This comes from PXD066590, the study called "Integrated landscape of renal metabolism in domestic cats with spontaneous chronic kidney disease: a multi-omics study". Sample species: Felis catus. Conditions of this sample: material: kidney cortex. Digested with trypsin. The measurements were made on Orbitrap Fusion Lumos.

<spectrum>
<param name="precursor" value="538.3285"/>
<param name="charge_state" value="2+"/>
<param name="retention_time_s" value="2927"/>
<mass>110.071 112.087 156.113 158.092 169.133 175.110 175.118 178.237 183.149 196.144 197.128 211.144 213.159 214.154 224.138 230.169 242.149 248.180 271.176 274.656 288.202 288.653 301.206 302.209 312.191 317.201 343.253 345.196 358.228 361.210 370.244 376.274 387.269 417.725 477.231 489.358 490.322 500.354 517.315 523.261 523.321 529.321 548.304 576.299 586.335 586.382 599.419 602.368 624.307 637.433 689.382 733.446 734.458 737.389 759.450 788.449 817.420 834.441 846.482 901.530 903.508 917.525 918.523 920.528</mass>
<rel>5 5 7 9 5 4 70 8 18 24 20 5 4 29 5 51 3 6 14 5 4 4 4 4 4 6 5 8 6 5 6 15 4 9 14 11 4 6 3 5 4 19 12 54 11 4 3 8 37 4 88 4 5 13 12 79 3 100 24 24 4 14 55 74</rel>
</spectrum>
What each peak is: 112.087 (R-NH3 immonium), 158.092 (y1-NH3), 175.118 (y1), 230.169 (intact tag), 271.176 (y2-NH3), 288.202 (y2), 317.201 (b1), 370.244 (y3-NH3), 387.269 (y3), 477.231 (b2), 500.354 (y4), 529.321 (precursor-H2O^2), 548.304 (a3), 576.299 (b3), 599.419 (y5), 689.382 (b4), 759.450 (y6), 788.449 (b5), 901.530 (b6)
Sequence: (tmt)-SC(cam)VIVIR
Certainty: moderate
Alternatives: (tmt)-SC(cam)VIVLR (very low)
Precursor neutral mass: 1074.642 Da